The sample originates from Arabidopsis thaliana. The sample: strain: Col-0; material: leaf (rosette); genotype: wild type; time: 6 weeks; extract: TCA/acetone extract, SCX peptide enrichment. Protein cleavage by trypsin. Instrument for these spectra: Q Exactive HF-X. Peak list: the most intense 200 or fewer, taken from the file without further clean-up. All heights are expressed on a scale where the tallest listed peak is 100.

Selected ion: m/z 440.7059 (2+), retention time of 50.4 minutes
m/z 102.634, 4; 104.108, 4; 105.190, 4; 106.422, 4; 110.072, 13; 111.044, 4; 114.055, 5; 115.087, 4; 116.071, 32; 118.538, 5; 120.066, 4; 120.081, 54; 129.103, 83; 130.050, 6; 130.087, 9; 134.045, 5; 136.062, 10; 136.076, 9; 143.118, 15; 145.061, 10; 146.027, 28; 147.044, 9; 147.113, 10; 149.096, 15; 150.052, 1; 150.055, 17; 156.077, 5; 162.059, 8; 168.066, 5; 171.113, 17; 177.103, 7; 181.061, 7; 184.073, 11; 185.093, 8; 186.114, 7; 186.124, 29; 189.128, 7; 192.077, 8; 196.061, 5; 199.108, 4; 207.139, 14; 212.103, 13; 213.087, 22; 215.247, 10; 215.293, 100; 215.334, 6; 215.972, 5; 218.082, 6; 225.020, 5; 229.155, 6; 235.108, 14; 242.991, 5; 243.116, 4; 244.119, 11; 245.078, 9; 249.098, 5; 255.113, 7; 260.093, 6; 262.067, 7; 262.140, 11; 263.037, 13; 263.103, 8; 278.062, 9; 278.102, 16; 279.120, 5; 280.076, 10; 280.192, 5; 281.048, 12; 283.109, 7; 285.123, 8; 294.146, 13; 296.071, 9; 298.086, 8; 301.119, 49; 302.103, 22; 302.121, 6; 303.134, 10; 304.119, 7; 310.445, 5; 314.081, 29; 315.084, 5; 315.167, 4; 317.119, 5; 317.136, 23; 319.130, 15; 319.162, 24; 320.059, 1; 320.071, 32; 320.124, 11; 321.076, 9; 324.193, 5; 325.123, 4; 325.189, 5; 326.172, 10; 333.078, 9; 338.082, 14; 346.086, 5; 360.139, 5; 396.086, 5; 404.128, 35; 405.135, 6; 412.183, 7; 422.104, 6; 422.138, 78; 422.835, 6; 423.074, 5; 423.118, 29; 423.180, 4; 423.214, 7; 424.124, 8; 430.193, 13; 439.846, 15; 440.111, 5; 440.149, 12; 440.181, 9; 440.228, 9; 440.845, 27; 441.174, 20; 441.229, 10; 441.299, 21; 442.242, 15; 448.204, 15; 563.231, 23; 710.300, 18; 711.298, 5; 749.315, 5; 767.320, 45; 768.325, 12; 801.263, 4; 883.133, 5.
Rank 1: LGFDEGKD, 99%
Mods: none; Calculated mass: 879.3974 Da; Bonds covered: 7 of 7; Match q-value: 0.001; Measured neutral mass: 879.397 Da; Residues whose order the peaks leave open: none
Peaks accounted for:
120.081 → imm. F
134.045 → y1
143.118 → a2
171.113 → b2
262.140 → y2
319.162 → y3
430.193 → y4-18
448.204 → y4
563.231 → y5
710.300 → y6
711.298 → y6 13C
749.315 → y7-18
767.320 → y7
768.325 → y7 13C